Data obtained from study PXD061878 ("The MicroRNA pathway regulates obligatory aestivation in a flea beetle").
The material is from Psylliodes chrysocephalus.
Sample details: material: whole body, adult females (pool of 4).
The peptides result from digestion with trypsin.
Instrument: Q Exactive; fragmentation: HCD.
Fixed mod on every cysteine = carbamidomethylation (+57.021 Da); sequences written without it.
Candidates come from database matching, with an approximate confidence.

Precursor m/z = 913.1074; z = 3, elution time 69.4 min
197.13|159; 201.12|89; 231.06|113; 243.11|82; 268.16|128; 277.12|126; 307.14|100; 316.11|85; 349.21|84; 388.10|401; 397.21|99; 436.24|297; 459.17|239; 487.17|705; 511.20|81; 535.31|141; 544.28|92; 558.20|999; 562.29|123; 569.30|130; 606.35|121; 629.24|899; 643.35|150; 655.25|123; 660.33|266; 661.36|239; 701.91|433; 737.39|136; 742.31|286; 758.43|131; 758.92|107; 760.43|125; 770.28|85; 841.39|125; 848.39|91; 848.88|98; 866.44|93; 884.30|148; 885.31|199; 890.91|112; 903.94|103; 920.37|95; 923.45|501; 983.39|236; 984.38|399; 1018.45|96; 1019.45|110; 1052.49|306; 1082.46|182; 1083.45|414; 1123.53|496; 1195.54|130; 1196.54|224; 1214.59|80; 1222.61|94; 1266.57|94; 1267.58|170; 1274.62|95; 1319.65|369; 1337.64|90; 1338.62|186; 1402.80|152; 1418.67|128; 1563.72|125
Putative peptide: FEATLVVGEEVDEPVAEGEMAVSTTK [0.99]
Modifications: none
Formula: C118H189N27O45S
Error: -1.7 ppm
Intensity explained: 32%
Bonds covered: 15 of 25
Protein match: Uncharacterized protein (PSYICH_LOCUS3426, A0A9P0G9R7)
Protein positions: 59-84
Organism: Psylliodes chrysocephalus
Measured neutral mass: 2736.300 Da
Marked peaks:
y3 +TTK: 349.21
y4 +S: 436.24
y5 +V: 535.31
y6 +A: 606.35
y7 +M: 737.39
y9 +GE: 923.45
y10 +E: 1052.49
y11 +A: 1123.53
y12 +V: 1222.61
y13 +P: 1319.65
y13(2+): 660.33
y15 +DE: 1563.72
b2 +FE: 277.12
b5 +ATL: 562.29
b6 +V: 661.36
b7 +V: 760.43
b13: 1418.67
b5-H2O: 544.28
b6-H2O: 643.35
int PVA: 268.16
int GEE: 316.11
int EPVA: 397.21